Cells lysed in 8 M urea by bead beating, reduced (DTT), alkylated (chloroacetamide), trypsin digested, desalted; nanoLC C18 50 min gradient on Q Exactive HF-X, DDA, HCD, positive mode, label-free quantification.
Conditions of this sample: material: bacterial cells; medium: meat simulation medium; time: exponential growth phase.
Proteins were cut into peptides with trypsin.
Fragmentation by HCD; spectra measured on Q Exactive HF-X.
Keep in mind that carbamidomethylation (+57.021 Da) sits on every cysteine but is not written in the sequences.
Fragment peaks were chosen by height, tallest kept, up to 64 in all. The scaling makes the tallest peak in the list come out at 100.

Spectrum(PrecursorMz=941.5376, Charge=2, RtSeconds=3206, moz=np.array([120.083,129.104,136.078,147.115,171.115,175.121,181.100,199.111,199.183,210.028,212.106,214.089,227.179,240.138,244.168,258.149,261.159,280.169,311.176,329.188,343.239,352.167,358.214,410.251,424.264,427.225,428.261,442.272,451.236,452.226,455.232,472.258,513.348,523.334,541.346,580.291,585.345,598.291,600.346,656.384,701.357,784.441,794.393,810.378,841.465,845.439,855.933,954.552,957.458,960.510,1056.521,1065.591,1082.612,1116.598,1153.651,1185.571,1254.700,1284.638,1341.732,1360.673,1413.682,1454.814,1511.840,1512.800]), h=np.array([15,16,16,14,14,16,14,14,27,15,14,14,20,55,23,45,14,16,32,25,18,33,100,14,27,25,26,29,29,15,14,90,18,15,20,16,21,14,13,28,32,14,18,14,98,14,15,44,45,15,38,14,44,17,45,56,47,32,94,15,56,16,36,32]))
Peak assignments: y1 +K 147.115, y2 +N 261.159, y3 +P 358.214, y4 +N 472.258, y5 +I 585.345, y6 +A 656.384, y7 +Q 784.441, y8 +G 841.465, y9 +I 954.552, y10 +Q 1082.612, y11 +A 1153.651, y12 +T 1254.700, y13 +S 1341.732, y14 +L 1454.814, y15 +G 1511.840, b3 +VSA 258.149, b5 +LG 428.261, b6 +L 541.346, y1-H2O 129.104, y4-NH3 455.232, y10-NH3 1065.591, b3-H2O 240.138, b6-H2O 523.334, a6 513.348, internal LG 171.115, internal NP 212.106, internal SALG 329.188
Best candidate: VSALGLSTAQIGQAINPNK, probability 99%
Modifications: none; Formula: C81H140N24O27; Monoisotopic mass: 1881.0320 Da; Bond coverage: 16 of 18